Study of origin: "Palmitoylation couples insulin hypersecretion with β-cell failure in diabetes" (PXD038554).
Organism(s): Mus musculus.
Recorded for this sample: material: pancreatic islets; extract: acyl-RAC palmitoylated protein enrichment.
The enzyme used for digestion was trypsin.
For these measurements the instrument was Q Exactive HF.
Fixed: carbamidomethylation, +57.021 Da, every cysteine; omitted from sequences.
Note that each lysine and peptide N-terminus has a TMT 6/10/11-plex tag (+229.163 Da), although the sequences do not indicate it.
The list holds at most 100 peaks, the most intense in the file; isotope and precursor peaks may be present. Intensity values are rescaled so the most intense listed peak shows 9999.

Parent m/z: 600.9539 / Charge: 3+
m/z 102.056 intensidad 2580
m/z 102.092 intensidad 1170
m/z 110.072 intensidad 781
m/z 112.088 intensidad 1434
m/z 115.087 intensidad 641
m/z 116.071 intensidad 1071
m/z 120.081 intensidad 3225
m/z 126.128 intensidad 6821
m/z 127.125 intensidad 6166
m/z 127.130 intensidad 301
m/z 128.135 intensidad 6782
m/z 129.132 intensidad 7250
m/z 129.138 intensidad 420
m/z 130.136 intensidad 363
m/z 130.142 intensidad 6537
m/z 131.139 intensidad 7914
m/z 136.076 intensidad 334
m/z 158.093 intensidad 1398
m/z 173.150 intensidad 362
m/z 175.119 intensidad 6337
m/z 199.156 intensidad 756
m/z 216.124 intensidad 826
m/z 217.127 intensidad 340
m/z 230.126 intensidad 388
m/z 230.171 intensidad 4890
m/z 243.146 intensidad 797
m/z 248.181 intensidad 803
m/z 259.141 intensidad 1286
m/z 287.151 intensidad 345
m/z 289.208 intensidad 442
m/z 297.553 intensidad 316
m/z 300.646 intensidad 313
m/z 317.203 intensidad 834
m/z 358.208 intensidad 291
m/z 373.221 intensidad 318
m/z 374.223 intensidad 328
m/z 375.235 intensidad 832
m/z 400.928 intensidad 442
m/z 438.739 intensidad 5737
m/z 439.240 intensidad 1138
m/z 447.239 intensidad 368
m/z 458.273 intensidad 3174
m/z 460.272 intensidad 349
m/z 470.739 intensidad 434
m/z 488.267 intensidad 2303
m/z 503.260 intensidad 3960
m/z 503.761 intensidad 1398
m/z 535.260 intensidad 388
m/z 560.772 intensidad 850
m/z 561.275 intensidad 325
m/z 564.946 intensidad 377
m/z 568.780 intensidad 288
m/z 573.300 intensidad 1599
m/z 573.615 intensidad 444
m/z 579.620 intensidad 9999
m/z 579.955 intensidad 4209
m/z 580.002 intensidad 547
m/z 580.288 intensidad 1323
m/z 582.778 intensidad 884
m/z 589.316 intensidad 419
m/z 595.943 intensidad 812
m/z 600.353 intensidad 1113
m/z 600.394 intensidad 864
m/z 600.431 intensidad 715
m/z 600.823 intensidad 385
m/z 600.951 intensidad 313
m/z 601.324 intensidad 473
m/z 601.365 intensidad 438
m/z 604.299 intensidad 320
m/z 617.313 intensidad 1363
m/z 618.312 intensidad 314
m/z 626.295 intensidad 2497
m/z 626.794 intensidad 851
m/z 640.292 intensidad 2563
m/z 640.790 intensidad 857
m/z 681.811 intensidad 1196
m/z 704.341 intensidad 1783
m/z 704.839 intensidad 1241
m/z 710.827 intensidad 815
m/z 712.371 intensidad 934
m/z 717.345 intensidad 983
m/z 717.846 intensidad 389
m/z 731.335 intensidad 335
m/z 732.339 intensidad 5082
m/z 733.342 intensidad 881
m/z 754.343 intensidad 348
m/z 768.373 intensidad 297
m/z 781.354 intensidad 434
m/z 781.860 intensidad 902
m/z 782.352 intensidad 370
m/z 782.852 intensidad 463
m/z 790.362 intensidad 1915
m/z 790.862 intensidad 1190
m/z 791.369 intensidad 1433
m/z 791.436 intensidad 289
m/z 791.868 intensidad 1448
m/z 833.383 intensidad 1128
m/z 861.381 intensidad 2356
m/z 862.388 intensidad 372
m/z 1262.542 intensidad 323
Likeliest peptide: SGNEDEFRDM(+15.99)VTR (0.99)
PTMs: oxidation on M10 | Molecular formula: C70[13C]4H118N21[15N]O28S | Calculated monoisotopic mass: 1799.8311 Da | Precursor error: +4.9 ppm | Explained intensity: 77% | Bonds covered: 10 of 12 | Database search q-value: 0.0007 | Precursor neutral mass: 1799.840 Da
Labelled peaks: 579.620 parent-CH4SO+++; 131.139 tag reporter; 129.132 tag reporter; 126.128 tag reporter; 128.135 tag reporter; 130.142 tag reporter; 175.119 y1; 127.125 tag reporter; 438.739 y7-CH4SO++; 732.339 b5; 230.171 cleaved tag; 579.955 parent-CH4SO+++ isotope; 503.260 y8-CH4SO++; 120.081 imm F; 458.273 y4-CH4SO; 102.056 imm E; 640.292 b9++; 861.381 b6; 488.267 b3; 704.341 a5; 573.300 y5-CH4SO; 112.088 imm R-NH3; 158.093 y1-NH3; 503.761 y8-CH4SO++ isotope; 617.313 b4; 580.288 parent-CH4SO+++ 2nd isotope; 259.141 y2-NH3; 439.240 y7-CH4SO++ isotope; 833.383 a6; 582.778 b8++; 733.342 b5 isotope; 640.790 b9++ isotope; 317.203 b1; 375.235 y3; 289.208 a1; 470.739 y7++; 129.138 tag reporter; 589.316 a4; 535.260 y8++; 862.388 b6 isotope; 130.136 tag reporter; 460.272 a3; 754.343 b11-H2O++; 374.223 b2; 1262.542 b9-NH3; 618.312 b4 isotope; 600.951 parent+++; 127.130 tag reporter; 358.208 y3-NH3